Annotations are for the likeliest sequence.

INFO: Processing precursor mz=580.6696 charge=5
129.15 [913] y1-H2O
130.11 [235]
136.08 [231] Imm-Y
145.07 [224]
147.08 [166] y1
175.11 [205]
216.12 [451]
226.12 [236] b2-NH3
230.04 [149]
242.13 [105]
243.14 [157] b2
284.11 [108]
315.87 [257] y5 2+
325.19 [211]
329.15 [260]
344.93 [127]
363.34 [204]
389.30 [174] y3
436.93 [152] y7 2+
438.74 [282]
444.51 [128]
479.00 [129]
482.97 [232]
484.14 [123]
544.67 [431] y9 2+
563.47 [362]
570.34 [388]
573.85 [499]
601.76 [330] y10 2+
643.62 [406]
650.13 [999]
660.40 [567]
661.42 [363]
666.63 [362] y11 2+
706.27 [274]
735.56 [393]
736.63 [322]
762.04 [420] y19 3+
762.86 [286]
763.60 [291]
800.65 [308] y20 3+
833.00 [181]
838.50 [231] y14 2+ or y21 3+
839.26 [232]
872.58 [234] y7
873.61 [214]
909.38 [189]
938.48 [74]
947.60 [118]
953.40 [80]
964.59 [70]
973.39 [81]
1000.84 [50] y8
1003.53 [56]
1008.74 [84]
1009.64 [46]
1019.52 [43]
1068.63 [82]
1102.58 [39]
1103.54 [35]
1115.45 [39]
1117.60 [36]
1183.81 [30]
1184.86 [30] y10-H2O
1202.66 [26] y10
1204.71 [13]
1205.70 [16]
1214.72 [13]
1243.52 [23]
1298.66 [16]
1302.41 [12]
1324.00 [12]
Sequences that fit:
* QNGSNDSDRYSDNDEDSKIELKLEK, probability 0.98
Modifications: none
Elemental formula: C117H187N35O51
Precursor mass error: +0.0 ppm
Share of listed intensity explained: 32%
From protein: Lamina-associated polypeptide 2, isoforms beta/delta/epsilon/gamma (Tmpo, Q61029)

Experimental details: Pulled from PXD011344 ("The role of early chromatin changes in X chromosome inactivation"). The sample was taken from Mus musculus. Experimental condition: strain: TX1072 female embryonic stem cell line or derived clone; material: embryonic stem cell nuclear extract; extract: anti-FLAG immunoprecipitation, on-bead digest. Enzymatic digestion was performed using trypsin. For these measurements the instrument was Orbitrap Fusion and fragmentation was done by HCD. MS2 resolution: low (0.5 m/z tolerance).